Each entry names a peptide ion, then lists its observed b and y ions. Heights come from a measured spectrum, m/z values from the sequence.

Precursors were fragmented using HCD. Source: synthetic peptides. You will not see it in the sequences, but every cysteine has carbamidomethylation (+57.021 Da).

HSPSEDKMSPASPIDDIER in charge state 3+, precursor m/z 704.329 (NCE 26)
175.119	8	y(1)
225.098	64	b(2)
417.246	8	y(3)
429.222	12	y(7)++
472.738	4	y(8)++
500.214	12	b(9)++
532.273	4	y(4)
556.783	20	y(10)++
584.259	4	b(11)++
600.299	8	y(11)++
627.775	8	b(12)++
653.253	4	b(6)
857.436	32	y(7)
895.417	4	y(16)++
943.944	100	y(17)++
987.460	24	y(18)++
999.420	8	b(9)
1015.505	8	y(9)
1112.558	24	y(10)
1199.590	8	y(11)

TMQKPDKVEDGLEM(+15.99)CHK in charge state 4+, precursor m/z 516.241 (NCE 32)
147.113	41	y(1)
233.095	35	b(2)
284.172	14	y(2)
296.123	11	y(4)++
360.644	7	y(5)++
361.154	13	b(3)
417.186	7	y(6)++
444.202	19	y(3)
445.697	27	y(7)++
464.750	8	b(8)++
489.249	10	b(4)
491.241	10	b(13)+++
503.210	23	y(8)++
525.238	25	y(13)+++
529.271	14	b(9)++
567.731	30	y(9)++
567.936	33	y(14)+++
591.238	31	y(4)
610.622	17	y(15)+++
615.295	16	b(11)++
617.266	18	y(10)++
639.283	5	b(16)+++
654.302	52	y(16)+++
671.837	31	b(12)++
681.313	25	y(11)++
701.329	6	b(6)
720.280	41	y(5)
736.359	4	b(13)++
738.827	10	y(12)++
787.353	100	y(13)++
829.424	8	b(7)
851.400	12	y(14)++
890.386	19	y(7)
1005.413	12	y(8)
1134.455	7	y(9)

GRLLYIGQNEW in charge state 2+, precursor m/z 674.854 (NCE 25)
205.097	47	y(1)
214.130	4	b(2)
327.214	3	b(3)
334.140	5	y(2)
440.298	30	b(4)
448.183	11	y(3)
451.266	3	b(8)++
508.288	10	b(9)++
572.809	46	b(10)++
603.361	43	b(5)
633.263	12	y(5)
716.445	100	b(6)
746.347	14	y(6)
773.467	14	b(7)
901.525	50	b(8)
909.410	9	y(7)
1015.568	35	b(9)
1022.494	2	y(8)
1135.578	4	y(9)
1144.611	82	b(10)

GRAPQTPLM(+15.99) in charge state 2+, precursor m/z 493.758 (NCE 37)
166.053	100	y(1)
214.130	11	b(2)
255.643	2	b(5)++
279.137	26	y(2)
285.167	14	b(3)
306.167	4	b(6)++
354.693	4	b(7)++
376.190	45	y(3)
382.220	3	b(4)
477.238	6	y(4)
510.278	33	b(5)
611.326	58	b(6)
708.379	3	b(7)
821.463	21	b(8)

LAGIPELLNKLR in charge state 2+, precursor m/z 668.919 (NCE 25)
185.128	5	b(2)
242.150	30	b(3)
355.234	27	b(4)
491.806	59	y(8)++
576.859	14	y(10)++
612.377	5	y(11)++
982.604	100	y(8)

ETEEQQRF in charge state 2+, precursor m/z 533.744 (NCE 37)
166.086	52	y(1)
231.098	23	b(2)
322.187	74	y(2)
450.246	100	y(3)
578.305	85	y(4)
707.347	76	y(5)
836.390	79	y(6)
937.437	15	y(7)

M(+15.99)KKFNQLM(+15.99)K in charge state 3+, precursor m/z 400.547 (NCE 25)
147.113	82	y(1)
276.138	18	b(2)
294.148	55	y(2)
407.232	82	y(3)
453.747	27	b(7)++
462.752	100	y(7)++
526.800	45	y(8)++
527.265	18	b(8)++
535.291	18	y(4)
551.301	18	b(4)
649.334	18	y(5)
906.487	9	b(7)

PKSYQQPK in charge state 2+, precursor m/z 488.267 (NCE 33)
147.113	35	y(1)
226.155	49	b(2)
244.166	70	y(2)
313.187	7	b(3)
372.224	8	y(3)
439.740	24	y(7)++
500.283	7	y(4)
663.346	17	y(5)
732.367	13	b(6)
750.378	100	y(6)
878.473	31	y(7)

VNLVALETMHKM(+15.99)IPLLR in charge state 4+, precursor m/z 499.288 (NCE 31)
175.119	8	y(1)
214.119	42	b(2)
249.674	8	y(4)++
288.203	4	y(2)
327.203	22	b(3)
401.287	6	y(3)
419.239	2	y(10)+++
443.781	3	y(7)++
462.253	1	y(11)+++
497.308	1	b(5)
498.340	42	y(4)
499.948	7	y(12)+++
512.310	14	y(8)++
523.627	11	y(13)+++
556.649	5	y(14)+++
577.830	8	y(9)++
611.424	4	y(5)
628.354	31	y(10)++
692.360	1	b(12)++
692.876	49	y(11)++
749.418	39	y(12)++
758.459	9	y(6)
784.936	100	y(13)++
834.470	33	y(14)++
886.554	8	y(7)
1023.613	5	y(8)

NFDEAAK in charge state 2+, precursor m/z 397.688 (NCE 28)
147.113	39	y(1)
218.150	28	y(2)
262.119	9	b(2)
289.187	27	y(3)
340.666	9	y(6)++
418.230	45	y(4)
533.257	100	y(5)
680.325	37	y(6)

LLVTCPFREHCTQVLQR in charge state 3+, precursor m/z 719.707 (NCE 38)
175.119	38	y(1)
227.175	73	b(2)
303.178	5	y(2)
326.244	5	b(3)
416.262	11	y(3)
515.330	11	y(4)
643.389	8	y(5)
663.838	6	y(10)++
737.373	2	y(11)++
744.436	14	y(6)
785.899	68	y(12)++
865.914	33	y(13)++
871.429	2	b(14)++
904.467	19	y(7)
916.438	100	y(14)++
965.972	77	y(15)++
1022.514	15	y(16)++
1041.526	15	y(8)
1170.568	12	y(9)

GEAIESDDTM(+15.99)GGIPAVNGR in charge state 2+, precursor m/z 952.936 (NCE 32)
175.119	2	y(1)
187.071	10	b(2)
232.140	3	y(2)
258.108	27	b(3)
346.183	14	y(3)
371.193	3	b(4)
445.252	7	y(4)
500.235	2	b(5)
516.289	2	y(5)
613.342	100	y(6)
726.426	2	y(7)
783.447	6	y(8)
840.469	16	y(9)
987.504	6	y(10)
1088.552	9	y(11)
1203.579	7	y(12)
1318.606	8	y(13)
1405.638	15	y(14)
1534.680	9	y(15)

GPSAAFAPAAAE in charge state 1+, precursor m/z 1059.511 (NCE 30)
148.060	5	y(1)
155.081	3	b(2)
313.151	5	b(4)
384.188	13	b(5)
458.225	100	y(5)
529.262	40	y(6)
531.256	19	b(6)
602.293	28	b(7)
770.383	13	b(9)
841.420	13	b(10)
912.457	8	b(11)